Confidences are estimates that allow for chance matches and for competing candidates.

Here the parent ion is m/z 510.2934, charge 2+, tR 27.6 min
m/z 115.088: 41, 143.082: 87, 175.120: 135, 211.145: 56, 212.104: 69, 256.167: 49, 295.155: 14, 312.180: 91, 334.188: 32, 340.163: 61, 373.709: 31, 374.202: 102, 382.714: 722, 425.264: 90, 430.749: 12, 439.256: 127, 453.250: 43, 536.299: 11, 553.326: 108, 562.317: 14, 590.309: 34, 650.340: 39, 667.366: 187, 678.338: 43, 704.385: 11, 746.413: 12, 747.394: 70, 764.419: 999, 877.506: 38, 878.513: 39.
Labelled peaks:
| m/z | ion |
|---|---|
| 175.120 | y1 +R |
| 312.180 | y2 +H |
| 425.264 | y3 +L |
| 553.326 | y4 +Q |
| 667.366 | y5 +N |
| 334.188 | y5^2 |
| 764.419 | y6 +P |
| 382.714 | y6^2 |
| 877.506 | y7 +L |
| 439.256 | y7^2 |
| 143.082 | b2 +AA |
| 256.167 | b3 +L |
| 295.155 | y2-17 |
| 536.299 | y4-17 |
| 650.340 | y5-17 |
| 747.394 | y6-17 |
| 374.202 | y6-17^2 |
| 115.088 | a2 |
| 211.145 | internal LP |
| 212.104 | internal PN |
| 340.163 | internal PNQ |
| 453.250 | internal LPNQ |
| 590.309 | internal PNQLH |
| 878.513 | y7 isotope |
Assignment: AALPNQLHR - high
PTMs: none; Formula: C44H74N16O12; Calculated monoisotopic mass: 1018.5672 Da; Intensity explained: 96%; Stretches of unproven order: none

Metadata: The material is from Homo sapiens. Ion dissociation was performed by HCD.